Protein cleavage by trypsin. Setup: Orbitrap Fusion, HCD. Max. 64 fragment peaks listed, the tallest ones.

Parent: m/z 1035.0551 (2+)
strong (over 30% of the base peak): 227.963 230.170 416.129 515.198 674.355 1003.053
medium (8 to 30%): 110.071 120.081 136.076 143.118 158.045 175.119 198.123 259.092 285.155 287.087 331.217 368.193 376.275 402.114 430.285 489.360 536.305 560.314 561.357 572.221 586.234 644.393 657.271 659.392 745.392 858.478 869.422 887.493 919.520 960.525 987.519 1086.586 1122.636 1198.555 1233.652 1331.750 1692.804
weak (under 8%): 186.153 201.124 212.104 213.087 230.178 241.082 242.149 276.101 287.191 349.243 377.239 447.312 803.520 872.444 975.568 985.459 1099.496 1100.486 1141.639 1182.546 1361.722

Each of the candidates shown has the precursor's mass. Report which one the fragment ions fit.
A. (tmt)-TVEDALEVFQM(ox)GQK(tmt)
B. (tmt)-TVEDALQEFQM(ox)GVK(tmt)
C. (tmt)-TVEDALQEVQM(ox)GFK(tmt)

Option A: (tmt)-TVEDALEVFQM(ox)GQK(tmt).

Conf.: 0.99
Matched peaks: imm F = 120.08, cleaved tag = 230.17, b1 = 331.22, y1 = 376.28, b2 = 430.29, y3 = 561.36, y4-64 = 644.39, b4 = 674.36, b5 = 745.39, b6 = 858.48, y6-64 = 919.52, b7 = 987.52, prec-64^2 = 1003.05, b8 = 1086.59, b9 = 1233.65, y10-64 = 1331.75, b10 = 1361.72